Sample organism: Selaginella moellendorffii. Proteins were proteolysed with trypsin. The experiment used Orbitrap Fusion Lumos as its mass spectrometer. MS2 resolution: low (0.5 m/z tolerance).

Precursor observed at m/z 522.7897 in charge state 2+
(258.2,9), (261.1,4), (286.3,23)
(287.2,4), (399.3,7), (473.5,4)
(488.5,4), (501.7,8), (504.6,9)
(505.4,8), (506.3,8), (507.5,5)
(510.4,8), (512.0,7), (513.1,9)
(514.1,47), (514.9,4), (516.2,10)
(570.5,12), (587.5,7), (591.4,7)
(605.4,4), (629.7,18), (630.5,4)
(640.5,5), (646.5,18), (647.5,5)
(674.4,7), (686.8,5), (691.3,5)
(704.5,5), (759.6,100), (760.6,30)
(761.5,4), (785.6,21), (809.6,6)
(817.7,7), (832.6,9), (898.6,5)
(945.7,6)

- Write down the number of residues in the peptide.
  8 residues long.

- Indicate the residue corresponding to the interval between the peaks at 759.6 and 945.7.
  The gap amounts to 186.1; the matching residue is tryptophan (W) at residue mass 186.1.

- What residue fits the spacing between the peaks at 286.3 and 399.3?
  Observed difference: 113.0. Matching residue: leucine or isoleucine (L/I). Residue mass: 113.1.

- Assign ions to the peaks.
  646.5 is y5 | 759.6 is y6 +L | 945.7 is y7 +W | 473.5 is y7++ | 286.3 is b2 +VW | 399.3 is b3 +L | 640.5 is b5 +QL | 898.6 is b7 +EE | 510.4 is b4-NH3 | 258.2 is y2-H2O or a2 | 514.1 is p-H2O++ | 647.5 is y5 isotope | 760.6 is y6 isotope

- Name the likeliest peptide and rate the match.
  VWLQLEEK
Match probability: 99%

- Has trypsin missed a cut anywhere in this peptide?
  None present.